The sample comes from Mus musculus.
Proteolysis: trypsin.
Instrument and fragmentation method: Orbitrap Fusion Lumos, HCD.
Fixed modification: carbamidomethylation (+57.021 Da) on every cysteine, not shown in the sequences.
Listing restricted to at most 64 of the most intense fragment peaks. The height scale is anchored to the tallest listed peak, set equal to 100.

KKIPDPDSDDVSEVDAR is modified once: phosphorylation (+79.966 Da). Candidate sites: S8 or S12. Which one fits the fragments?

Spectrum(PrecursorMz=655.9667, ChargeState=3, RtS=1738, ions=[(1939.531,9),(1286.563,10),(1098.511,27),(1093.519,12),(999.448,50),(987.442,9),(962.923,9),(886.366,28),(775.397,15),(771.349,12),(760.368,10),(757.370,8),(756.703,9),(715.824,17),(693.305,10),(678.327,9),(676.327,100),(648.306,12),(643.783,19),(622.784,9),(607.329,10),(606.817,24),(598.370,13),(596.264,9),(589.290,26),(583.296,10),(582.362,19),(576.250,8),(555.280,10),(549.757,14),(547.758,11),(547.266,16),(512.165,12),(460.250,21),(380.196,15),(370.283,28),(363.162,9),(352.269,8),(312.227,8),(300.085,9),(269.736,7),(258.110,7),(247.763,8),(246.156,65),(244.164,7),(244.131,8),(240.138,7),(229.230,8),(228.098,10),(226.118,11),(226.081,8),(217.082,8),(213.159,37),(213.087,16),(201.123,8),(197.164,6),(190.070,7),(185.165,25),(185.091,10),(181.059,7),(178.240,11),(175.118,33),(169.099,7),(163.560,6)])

The modification is assigned to S8: KKIPDPDS[Phospho]DDVSEVDAR. y(6) at 676.327 and y(7) at 775.397 can be matched with the modification on S8, but not with it on S12.

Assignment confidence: very high
Peak identities: {"y(1)": 175.118, "y(2)": 246.156, "b(3)-H2O": 352.269, "b(3)": 370.283, "y(4)": 460.250, "b(10)-H3PO4^2": 547.266, "b(5)": 582.362, "y(5)": 589.290, "y(12)-H3PO4^2": 643.783, "y(6)": 676.327, "y(7)-H2O": 757.370, "y(7)": 775.397, "y(9)-H2O": 987.442, "b(10)-H3PO4": 1093.519, "y(12)-H3PO4": 1286.563}
Likely interfering peptide: VLVLDDTNHER, charge 2, m/z 655.84; its peaks: b(2) 213.159, b(3) 312.227, y(7) 886.366, y(8) 999.448, y(9) 1098.511